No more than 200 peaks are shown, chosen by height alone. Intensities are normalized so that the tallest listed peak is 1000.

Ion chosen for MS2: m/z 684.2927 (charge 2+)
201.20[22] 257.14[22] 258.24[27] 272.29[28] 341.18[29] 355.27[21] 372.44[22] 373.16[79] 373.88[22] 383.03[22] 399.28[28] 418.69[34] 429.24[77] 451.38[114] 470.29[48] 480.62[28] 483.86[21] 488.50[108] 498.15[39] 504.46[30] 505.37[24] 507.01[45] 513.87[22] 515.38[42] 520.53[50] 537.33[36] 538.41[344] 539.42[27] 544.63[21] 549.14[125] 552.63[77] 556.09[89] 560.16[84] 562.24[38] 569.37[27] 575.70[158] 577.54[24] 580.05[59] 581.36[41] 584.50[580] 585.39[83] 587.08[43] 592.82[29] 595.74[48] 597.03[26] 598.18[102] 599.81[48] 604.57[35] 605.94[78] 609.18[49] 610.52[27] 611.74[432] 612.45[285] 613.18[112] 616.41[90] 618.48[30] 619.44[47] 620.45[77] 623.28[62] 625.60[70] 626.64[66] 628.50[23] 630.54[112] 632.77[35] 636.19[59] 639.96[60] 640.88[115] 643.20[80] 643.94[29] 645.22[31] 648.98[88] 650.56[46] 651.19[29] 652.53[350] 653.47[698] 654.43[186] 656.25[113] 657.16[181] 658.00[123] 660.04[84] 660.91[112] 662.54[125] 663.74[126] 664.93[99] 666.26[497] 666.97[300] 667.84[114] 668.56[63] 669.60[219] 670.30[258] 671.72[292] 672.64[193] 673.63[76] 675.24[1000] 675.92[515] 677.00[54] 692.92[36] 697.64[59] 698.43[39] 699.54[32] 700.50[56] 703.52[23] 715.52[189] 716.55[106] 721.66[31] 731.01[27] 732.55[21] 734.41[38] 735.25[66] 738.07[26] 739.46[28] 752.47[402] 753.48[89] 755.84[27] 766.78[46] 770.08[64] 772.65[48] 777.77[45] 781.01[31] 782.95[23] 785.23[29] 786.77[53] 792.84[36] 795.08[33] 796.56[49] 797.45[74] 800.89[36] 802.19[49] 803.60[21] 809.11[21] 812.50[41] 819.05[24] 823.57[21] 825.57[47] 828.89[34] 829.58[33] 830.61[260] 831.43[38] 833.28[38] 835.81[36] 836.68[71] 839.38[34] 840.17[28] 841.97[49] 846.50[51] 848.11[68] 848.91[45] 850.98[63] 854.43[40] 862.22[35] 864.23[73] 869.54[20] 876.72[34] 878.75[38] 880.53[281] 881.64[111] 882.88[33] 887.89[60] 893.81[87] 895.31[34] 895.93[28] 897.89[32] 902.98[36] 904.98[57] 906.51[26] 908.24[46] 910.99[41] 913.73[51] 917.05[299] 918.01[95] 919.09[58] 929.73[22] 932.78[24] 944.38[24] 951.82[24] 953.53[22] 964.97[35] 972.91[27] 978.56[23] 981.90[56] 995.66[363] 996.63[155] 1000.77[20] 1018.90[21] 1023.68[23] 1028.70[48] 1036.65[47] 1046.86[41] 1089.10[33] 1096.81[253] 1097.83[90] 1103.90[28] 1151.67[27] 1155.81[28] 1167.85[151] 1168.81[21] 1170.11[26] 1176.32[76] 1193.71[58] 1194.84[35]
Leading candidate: AEATDQVDSEM(+15.99)R
Confidence: 99%
Modified residues: oxidation on M11
Calculated monoisotopic mass: 1366.5671 Da
Error: +2.8 ppm
Matched intensity: 32%
Cleavages seen: 10 of 11
Measured neutral mass: 1366.571 Da
Fragment ions:
* 201.20 = b2
* 272.29 = b3
* 451.38 = y3
* 488.50 = b5
* 538.41 = y4
* 539.42 = y4 M+1
* 549.14 = y9++
* 584.50 = y10++
* 616.41 = b6
* 648.98 = y11++
* 653.47 = y5
* 654.43 = y5 M+1
* 675.24 = prec-H2O++
* 715.52 = b7
* 716.55 = b7 M+1
* 752.47 = y6
* 753.48 = y6 M+1
* 812.50 = b8-H2O
* 830.61 = b8
* 831.43 = b8 M+1
* 880.53 = y7
* 881.64 = y7 M+1
* 995.66 = y8
* 996.63 = y8 M+1
* 1193.71 = b11
* 1194.84 = b11 M+1

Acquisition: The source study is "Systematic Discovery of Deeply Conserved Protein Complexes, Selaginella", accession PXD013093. Sample from Selaginella moellendorffii. The sample: run type: fraction series; material: green tissue; extract: native protein extract, size exclusion chromatography; fraction: SEC fraction 26. The sample was digested using trypsin. The mass spectrometer used for acquisition was Orbitrap Fusion Lumos. Low-resolution MS/MS; allow 0.5 m/z on fragment masses.